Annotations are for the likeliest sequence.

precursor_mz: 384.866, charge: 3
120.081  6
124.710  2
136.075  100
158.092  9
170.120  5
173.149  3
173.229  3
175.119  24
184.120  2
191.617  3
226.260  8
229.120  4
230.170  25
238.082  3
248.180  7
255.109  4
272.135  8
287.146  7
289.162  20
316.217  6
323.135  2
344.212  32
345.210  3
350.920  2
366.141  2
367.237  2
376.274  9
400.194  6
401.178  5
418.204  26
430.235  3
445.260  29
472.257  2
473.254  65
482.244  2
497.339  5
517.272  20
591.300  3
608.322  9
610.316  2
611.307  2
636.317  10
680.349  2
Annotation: 175.119 is y1 +R | 289.162 is y2 +N | 418.204 is y3 +E | 517.272 is y4 +V | 344.212 is b1 +[TMT6plex]-N | 473.254 is b2 +E | 636.317 is b3 +Y | 158.092 is y1-NH3 | 272.135 is y2-NH3 | 400.194 is y3-H2O | 401.178 is y3-NH3 | 316.217 is a1 | 445.260 is a2 | 608.322 is a3 | 229.120 is VE internal | 136.075 is imm. Y | 230.170 is cleaved tag
Proposed peptides:
#1 [TMT6plex]-NEYVENR: near certain
Formula: C46[13C]4H78N13[15N]O17
Theoretical neutral mass: 1151.5774 Da
Share of listed intensity explained: 81%
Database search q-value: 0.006
From protein: COX assembly mitochondrial protein 2 homolog (CMC2, Q9NRP2)
Residues: 50-56
Stretches of unproven order: none

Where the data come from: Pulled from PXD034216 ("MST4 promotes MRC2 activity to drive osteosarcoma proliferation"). The biological material was derived from Homo sapiens. The sample: strain: SaOS-2; material: osteosarcoma cells; tmt mix: MST4 overexpression and empty vector control, three replicates each. Enzyme: trypsin. Fragment spectra were generated by HCD and measured on Orbitrap Fusion.